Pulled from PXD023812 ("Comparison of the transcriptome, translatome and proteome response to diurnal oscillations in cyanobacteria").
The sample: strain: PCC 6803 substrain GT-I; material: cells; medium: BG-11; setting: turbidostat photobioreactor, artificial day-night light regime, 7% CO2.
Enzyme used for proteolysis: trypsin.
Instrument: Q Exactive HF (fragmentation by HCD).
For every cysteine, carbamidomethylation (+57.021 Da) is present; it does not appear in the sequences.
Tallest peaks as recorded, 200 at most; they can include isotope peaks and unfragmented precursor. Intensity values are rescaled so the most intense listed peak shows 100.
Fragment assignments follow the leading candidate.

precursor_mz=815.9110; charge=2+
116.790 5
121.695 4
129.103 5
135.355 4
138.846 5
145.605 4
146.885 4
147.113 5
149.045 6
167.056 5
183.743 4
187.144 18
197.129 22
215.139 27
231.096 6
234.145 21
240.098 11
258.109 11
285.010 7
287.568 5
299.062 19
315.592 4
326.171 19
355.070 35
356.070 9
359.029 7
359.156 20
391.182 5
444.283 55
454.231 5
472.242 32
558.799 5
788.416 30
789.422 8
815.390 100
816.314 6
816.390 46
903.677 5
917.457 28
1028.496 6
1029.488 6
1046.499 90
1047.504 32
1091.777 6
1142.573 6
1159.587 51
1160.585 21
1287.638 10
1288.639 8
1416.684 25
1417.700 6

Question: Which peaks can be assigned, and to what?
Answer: 129.103 is y1-H2O | 147.113 is y1 | 187.144 is a2 | 197.129 is b2-H2O | 215.139 is b2 | 231.096 is internal TE | 234.145 is y2 | 240.098 is internal EQ-H2O | 258.109 is internal EQ | 326.171 is b3-H2O | 359.156 is internal TEQ | 444.283 is y4 | 454.231 is b4-H2O | 472.242 is b4 | 788.416 is y7 | 789.422 is y7 isotope | 917.457 is y8 | 1028.496 is y9-H2O | 1046.499 is y9 | 1047.504 is y9 isotope | 1159.587 is y10 | 1160.585 is y10 isotope | 1287.638 is y11 | 1288.639 is y11 isotope | 1416.684 is y12 | 1417.700 is y12 isotope

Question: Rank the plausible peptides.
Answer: {"ITEQIEETNEPLSK": "99%"}

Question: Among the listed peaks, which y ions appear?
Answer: y1, y2, y4, y7, y8, y9, y10, y11 and y12.

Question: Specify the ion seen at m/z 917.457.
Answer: m/z 917.457 is y8: the last 8 residues (ETNEPLSK), charge 1+.

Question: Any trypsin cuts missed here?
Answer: No site was missed.

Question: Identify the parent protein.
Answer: Sll1891 protein (sll1891, P74109), residues 180 to 193.